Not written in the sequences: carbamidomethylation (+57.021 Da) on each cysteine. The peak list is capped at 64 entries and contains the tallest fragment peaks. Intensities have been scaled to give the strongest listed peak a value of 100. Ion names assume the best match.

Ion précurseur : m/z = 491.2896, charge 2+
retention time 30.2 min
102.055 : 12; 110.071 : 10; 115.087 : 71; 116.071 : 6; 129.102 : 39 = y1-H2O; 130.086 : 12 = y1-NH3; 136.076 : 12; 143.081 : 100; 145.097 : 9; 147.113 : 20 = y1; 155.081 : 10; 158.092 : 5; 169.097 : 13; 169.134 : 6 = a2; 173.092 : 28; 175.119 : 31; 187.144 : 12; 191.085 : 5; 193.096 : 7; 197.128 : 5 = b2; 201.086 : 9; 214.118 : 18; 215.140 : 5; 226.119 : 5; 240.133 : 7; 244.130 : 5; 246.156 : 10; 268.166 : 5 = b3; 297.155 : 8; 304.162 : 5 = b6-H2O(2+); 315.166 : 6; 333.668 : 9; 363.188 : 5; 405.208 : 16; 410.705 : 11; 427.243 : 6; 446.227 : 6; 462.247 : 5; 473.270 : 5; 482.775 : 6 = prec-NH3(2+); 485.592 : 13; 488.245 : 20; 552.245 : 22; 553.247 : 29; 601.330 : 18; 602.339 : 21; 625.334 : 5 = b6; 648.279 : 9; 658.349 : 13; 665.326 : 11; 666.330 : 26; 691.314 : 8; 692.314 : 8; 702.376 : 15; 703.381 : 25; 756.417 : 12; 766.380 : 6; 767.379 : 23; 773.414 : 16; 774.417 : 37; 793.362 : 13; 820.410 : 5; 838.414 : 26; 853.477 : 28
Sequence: VPAKDNIPK
Assignment confidence: leaning
Next best: KSHNLRAR, doubtful
Different peptides fit this precursor.

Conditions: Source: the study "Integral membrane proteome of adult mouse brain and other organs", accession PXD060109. Biological source: Mus musculus. Cleaved with trypsin.